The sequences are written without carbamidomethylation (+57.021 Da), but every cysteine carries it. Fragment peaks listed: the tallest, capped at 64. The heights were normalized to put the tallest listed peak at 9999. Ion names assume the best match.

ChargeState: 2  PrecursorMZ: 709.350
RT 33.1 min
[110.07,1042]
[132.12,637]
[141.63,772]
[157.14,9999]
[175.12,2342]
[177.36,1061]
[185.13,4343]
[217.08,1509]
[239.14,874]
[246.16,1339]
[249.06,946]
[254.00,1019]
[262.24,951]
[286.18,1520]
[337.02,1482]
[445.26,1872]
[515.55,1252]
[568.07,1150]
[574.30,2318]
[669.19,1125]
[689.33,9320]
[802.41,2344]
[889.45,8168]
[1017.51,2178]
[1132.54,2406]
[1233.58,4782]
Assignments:
* 175.12 = y(1) +R
* 246.16 = y(2) +A
* 445.26 = y(4) +AQ
* 574.30 = y(5) +E
* 689.33 = y(6) +D
* 802.41 = y(7) +L
* 889.45 = y(8) +S
* 1017.51 = y(9) +Q
* 1132.54 = y(10) +D
* 1233.58 = y(11) +T
* 185.13 = b(2) +AI
* 286.18 = b(3) +T
* 157.14 = a(2)
* 217.08 = int(TD)
Likeliest peptide: AITDQSLDEAQAR (90%)
Chemical formula: C57H96N18O24
Calculated mass: 1416.6845 Da
Cleavages seen: 10 of 12
Organism: Homo sapiens

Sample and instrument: Derived from Homo sapiens. Fragmentation = HCD.